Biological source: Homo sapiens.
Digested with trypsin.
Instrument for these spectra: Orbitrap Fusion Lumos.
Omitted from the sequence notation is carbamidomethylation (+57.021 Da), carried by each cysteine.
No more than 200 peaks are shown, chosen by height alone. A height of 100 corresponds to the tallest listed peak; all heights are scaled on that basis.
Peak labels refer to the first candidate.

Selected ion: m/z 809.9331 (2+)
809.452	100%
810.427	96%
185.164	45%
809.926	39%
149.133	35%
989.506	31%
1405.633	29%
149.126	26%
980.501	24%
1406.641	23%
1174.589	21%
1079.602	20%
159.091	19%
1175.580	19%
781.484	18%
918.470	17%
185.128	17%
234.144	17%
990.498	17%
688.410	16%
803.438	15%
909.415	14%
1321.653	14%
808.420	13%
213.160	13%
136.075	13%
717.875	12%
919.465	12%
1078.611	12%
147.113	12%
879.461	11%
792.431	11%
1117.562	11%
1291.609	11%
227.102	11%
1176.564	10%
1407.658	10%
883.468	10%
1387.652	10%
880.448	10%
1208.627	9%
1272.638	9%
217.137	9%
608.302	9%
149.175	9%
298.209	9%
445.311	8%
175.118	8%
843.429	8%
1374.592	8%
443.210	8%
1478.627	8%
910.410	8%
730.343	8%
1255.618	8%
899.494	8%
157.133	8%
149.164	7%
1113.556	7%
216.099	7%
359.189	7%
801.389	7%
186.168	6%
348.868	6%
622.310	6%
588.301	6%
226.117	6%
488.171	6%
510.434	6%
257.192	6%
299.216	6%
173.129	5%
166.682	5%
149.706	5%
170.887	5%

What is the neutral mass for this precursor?
1617.852 Da. Working: subtract the proton mass 1.00728 from the m/z, then multiply by 2.

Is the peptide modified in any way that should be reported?
No modification to report.

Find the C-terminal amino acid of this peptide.
K, that is, lysine.

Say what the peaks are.
147.113 is y1 +K, 234.144 is y2 +S, 608.302 is y5 +TCL, 879.461 is y8 +ASI, 980.501 is y9 +T, 1117.562 is y10 +H, 1174.589 is y11 +G, 1321.653 is y12 +F, 717.875 is y13^2 +L, 185.128 is b2 +AL, 298.209 is b3 +L, 1272.638 is b12, 157.133 is a2, 809.926 is parent^2

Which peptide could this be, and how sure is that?
ALLFGHTASITCLSK
Chance of being right: 99%
Competing matches: none found

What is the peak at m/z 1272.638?
The annotation at m/z 1272.638 is b12, which stands for the first 12 residues (ALLFGHTASITC), charge 1+.

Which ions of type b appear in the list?
b2, b3 and b12.

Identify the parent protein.
WD repeat-containing protein 7 (WDR7, Q9Y4E6), residues 58 to 72.

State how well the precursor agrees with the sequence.
-2.0 ppm, based on a calculated m/z of 809.9347.